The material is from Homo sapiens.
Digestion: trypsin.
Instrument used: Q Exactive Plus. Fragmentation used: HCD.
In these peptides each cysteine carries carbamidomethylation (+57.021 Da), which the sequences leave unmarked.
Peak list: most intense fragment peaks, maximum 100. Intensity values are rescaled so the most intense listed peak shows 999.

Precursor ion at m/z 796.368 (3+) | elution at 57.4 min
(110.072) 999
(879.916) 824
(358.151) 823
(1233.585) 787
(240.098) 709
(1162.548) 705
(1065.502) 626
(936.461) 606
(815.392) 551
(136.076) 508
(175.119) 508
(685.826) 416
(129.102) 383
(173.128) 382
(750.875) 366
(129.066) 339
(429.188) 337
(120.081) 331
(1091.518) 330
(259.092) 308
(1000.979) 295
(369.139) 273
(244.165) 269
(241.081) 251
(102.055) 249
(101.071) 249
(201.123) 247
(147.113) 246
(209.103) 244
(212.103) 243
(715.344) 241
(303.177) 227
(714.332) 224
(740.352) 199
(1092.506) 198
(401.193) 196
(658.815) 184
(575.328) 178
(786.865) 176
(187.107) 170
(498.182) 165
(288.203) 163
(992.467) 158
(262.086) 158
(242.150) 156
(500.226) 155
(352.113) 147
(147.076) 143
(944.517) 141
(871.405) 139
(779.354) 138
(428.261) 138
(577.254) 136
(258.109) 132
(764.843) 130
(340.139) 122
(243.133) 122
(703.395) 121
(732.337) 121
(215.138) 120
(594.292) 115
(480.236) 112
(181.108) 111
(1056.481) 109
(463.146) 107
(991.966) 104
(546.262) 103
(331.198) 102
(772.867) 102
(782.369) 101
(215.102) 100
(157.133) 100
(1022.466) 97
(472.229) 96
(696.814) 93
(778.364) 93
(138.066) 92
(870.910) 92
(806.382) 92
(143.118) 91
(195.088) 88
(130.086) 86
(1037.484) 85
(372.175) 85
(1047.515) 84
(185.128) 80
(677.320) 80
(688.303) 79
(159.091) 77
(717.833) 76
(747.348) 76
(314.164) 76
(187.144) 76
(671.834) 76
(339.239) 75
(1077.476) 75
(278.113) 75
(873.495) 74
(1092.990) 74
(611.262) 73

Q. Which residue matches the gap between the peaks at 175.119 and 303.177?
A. With a residue mass of 128.059, glutamine (Q) matches the gap of 128.058.

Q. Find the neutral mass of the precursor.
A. With 1.00728 as the proton mass, (m/z − 1.00728) × 3 = 2386.082 Da.

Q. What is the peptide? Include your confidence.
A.
1. EQEELEEALEVERQENEQR 0.99

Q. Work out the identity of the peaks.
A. y14(2+) at 879.916, b2-18 at 240.098, y17(2+) at 1065.502, y15(2+) at 936.461, y13(2+) at 815.392, y1 at 175.119, y12(2+) at 750.875, y16(2+) at 1000.979, b3-18 at 369.139, b2-17 at 241.081, a1 at 102.055, immonium Q at 101.071, y2 at 303.177, y10(2+) at 658.815, b4-18 at 498.182, y16-17(2+) at 992.467, y14-17(2+) at 871.405, b2 at 258.109, y9(2+) at 594.292, y7(2+) at 480.236, y16-18(2+) at 991.966, y4 at 546.262, y14-18(2+) at 870.910, EEL internal at 372.175, b5-18 at 611.262